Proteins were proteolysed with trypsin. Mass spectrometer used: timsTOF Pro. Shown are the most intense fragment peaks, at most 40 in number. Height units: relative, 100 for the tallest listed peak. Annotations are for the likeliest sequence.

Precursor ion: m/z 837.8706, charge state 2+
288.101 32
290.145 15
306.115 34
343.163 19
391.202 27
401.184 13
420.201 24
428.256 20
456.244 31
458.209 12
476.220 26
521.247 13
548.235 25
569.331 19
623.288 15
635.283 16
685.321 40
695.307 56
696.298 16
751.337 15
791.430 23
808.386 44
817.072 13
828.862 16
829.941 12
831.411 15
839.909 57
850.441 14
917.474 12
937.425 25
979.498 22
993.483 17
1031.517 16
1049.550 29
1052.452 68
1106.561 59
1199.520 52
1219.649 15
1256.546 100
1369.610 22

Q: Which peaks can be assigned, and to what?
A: {"y2": 290.15, "y4": 548.24, "y5": 695.31, "y6": 808.39, "y7": 937.43, "y8": 1052.45, "y9": 1199.52, "y11": 1369.61, "y11(2+)": 685.32, "b3": 306.12, "b5": 476.22, "b6": 623.29, "b11": 1256.55, "b3-18": 288.10, "b4-18": 401.18, "b5-18": 458.21, "parent-18(2+)": 828.86}

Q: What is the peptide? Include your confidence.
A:
1) SSMIGFDELFEEDR	confident
Probable co-eluting peptide: VIDGAIGAQWLQEFK [z=2] - b5 456.24, b6 569.33, y8 1049.55, y9 1106.56, y10 1219.65